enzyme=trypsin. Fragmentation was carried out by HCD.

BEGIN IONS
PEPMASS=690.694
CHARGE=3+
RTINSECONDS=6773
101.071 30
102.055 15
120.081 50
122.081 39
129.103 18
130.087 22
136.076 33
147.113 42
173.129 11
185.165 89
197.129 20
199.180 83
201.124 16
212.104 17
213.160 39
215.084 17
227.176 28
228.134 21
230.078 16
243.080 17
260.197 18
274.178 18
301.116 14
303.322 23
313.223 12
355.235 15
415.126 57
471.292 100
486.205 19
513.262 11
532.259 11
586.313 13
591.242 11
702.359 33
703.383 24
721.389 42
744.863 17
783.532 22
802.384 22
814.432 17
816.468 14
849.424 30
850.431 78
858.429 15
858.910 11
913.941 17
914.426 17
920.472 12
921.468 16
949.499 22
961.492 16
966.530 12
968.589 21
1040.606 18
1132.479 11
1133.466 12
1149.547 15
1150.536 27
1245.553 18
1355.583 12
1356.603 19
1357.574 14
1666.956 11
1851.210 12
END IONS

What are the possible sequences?
1) LLQLNDQFHFLDDPNLK (confidence 99%)

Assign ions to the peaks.
Imm-Q at 101.071, Imm-F at 120.081, y1-18 at 129.103, y1-17 at 130.087, y1 at 147.113, a2 at 199.180, b2 at 227.176, y2 at 260.197, b3 at 355.235, y4 at 471.292, y5 at 586.313, y12^2 at 744.863, y7 at 814.432, y14-18^2 at 849.424, y14^2 at 858.429, y15-17^2 at 913.941, y8 at 961.492

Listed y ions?
y1, y2, y4, y5, y7, y8, y12 and y14.

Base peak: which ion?
Assignment for m/z 471.292: y4, i.e. the last 4 residues (PNLK), charge 1+.

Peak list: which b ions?
b2 and b3.

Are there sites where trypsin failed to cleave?
Zero.